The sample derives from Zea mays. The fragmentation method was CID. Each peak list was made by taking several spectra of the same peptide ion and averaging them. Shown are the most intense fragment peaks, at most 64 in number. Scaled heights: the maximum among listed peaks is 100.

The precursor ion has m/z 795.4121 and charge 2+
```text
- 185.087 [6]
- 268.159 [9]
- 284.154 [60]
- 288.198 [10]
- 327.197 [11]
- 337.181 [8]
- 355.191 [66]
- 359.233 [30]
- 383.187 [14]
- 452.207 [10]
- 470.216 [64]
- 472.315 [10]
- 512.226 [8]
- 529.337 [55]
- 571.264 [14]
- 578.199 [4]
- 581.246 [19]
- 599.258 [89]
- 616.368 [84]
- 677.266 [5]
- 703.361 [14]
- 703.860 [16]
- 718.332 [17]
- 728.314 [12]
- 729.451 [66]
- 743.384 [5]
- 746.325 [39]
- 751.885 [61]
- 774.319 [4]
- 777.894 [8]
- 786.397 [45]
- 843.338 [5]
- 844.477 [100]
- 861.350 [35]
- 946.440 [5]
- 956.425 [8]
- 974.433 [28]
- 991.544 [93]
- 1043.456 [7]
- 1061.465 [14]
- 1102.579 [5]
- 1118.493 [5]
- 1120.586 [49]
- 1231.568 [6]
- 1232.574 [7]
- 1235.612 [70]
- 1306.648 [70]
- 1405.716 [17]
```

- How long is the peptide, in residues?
  It has 15 residues.

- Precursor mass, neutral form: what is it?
  The expression (m/z − 1.00728) × 2 evaluates to 1588.810 Da.

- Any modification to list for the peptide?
  No, none to report.

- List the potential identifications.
  SPVADEFDLSGLALR
How sure: 99%

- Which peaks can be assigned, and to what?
  b2 185.087, internal PVA 268.159, b3 284.154, y2 288.198, a4 327.197, b4-H2O 337.181, b4 355.191, y3 359.233, internal PVAD 383.187, b5-H2O 452.207, b5 470.216, y4 472.315, internal PVADE 512.226, y5 529.337, a6 571.264, b6-H2O 581.246, b6 599.258, y6 616.368, y13++ 703.361, y13++ isotope 703.860, a7 718.332, b7-H2O 728.314, y7 729.451, y14-NH3++ 743.384, b7 746.325, y14++ 751.885, precursor-H2O++ 786.397, b8-H2O 843.338, y8 844.477, b8 861.350, a9 946.440, b9-H2O 956.425, b9 974.433, y9 991.544, b10-H2O 1043.456, b10 1061.465, y10-H2O 1102.579, b11 1118.493, y10 1120.586, b12 1231.568, b12 isotope 1232.574, y11 1235.612, y12 1306.648, y13 1405.716

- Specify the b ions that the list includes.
  b2, b3, b4, b5, b6, b7, b8, b9, b10, b11 and b12.

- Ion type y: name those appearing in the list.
  y2, y3, y4, y5, y6, y7, y8, y9, y10, y11, y12, y13 and y14.